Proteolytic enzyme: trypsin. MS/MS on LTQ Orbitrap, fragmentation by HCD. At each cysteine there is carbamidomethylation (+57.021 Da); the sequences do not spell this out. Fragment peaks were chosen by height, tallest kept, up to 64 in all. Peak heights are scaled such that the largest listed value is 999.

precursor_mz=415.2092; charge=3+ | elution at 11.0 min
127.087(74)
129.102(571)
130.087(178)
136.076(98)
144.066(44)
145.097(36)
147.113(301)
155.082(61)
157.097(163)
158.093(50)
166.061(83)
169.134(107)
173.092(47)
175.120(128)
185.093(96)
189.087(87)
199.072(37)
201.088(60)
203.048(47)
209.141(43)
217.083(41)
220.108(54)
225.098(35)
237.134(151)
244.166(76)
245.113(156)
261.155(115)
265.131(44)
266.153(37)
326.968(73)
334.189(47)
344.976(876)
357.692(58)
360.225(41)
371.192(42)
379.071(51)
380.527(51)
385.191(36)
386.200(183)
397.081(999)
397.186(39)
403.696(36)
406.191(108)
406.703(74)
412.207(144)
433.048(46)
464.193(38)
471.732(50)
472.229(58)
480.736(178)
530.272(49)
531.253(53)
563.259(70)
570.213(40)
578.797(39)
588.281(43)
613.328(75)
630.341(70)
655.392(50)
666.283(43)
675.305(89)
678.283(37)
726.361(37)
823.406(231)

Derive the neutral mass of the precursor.
The calculation (m/z − 1.00728) × 3 returns 1242.606 Da.

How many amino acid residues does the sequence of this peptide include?
Length: 11 residues.

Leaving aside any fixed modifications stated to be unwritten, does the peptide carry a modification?
No modifications to list.

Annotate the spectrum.
129.102: y1-H2O+ | 147.113: y1+ | 823.406: y7+ | 386.200: y10+++ | 480.736: y8++ | 130.087: y1-NH3+ | 157.097: a2+ | 412.207: y7++ | 261.155: y2+ | 185.093: b2+ | 563.259: PNDHV internal | 471.732: y8-H2O++ | 530.272: y9++ | 334.189: PVH internal | 360.225: y3+ | 578.797: y10++ | 266.153: b3-H2O+ | 726.361: y6+ | 403.696: y7-NH3++

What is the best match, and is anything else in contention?
- SPVHPNDHVNK (prob. 0.99)